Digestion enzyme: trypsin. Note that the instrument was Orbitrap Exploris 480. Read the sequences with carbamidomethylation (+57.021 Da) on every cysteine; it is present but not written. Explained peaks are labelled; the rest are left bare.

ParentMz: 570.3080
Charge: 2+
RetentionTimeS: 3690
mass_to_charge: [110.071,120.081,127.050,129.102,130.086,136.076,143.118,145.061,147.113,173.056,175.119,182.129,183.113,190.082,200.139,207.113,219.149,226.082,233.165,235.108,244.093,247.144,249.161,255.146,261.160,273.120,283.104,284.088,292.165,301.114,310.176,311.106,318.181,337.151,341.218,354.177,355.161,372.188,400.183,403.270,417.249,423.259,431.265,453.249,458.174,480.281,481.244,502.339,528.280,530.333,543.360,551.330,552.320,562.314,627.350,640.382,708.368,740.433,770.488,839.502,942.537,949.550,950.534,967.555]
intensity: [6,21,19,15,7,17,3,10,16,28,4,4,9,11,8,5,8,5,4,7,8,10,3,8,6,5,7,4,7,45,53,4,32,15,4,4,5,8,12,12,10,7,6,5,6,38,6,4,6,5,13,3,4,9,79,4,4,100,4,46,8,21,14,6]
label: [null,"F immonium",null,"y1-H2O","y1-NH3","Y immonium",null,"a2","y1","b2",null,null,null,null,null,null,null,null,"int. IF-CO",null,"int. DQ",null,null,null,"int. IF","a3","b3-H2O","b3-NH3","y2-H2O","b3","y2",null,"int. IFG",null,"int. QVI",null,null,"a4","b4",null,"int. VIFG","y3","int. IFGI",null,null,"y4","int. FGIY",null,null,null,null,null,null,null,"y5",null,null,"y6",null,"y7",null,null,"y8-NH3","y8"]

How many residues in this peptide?
Its length is 10 residues.

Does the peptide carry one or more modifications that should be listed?
The answer is no.

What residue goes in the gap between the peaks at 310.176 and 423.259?
Measured gap 113.083 versus residue mass 113.084: a match to leucine or isoleucine (L/I).

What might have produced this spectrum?
  GDQVIFGIYK	very strong

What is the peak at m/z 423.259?
The peak at m/z 423.259 comes from y3, that is, the last 3 residues (IYK), charge 1+.

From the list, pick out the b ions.
b2, b3 and b4.

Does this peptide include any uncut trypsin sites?
No missed sites.